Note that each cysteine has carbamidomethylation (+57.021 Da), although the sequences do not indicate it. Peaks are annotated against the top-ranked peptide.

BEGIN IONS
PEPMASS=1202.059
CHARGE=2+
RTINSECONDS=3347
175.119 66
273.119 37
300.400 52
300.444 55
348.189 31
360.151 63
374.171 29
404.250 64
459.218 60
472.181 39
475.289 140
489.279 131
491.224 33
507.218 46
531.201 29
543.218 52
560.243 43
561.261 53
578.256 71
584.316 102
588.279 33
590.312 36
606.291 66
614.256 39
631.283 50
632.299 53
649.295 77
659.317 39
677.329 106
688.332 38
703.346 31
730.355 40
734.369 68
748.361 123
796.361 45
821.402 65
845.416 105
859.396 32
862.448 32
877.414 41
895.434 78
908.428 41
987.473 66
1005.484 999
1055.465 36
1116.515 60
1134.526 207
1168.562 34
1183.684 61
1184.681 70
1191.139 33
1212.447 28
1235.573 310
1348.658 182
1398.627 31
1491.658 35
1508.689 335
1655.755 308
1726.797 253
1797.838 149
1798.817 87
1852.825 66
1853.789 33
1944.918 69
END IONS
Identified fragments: 273.12 internal SGQ, 360.15 internal SSGQ, 404.25 y(4), 459.22 b(5), 475.29 y(5), 531.20 internal PSSGSD, 588.28 b(6)-H2O, 590.31 y(6), 606.29 b(6), 659.32 b(7)-H2O, 677.33 b(7), 730.36 b(8)-H2O, 734.37 y(8), 748.36 b(8), 821.40 y(9), 877.41 b(9)-H2O, 895.43 b(9), 908.43 y(10), 987.47 y(11)-H2O, 1005.48 y(11), 1055.47 b(10), 1116.52 y(12)-H2O, 1134.53 y(12), 1168.56 b(11), 1235.57 y(13), 1348.66 y(14), 1398.63 b(13), 1491.66 y(15)-NH3, 1508.69 y(15), 1655.76 y(16), 1726.80 b(17), 1797.84 y(18), 1944.92 y(19)
What it could be:
  VSSGQFAAFCLTEPSSGSDAGSIK (0.99)
Backbone bonds with an ion: 16 of 23
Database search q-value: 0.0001
Order taken from the database: V1-Q5, G21-K24

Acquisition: Sample source (organism): Psylliodes chrysocephalus. Sample conditions: material: whole body, adult females (pool of 4). Protease used: trypsin. The instrument in this experiment was Q Exactive; ions were fragmented by HCD.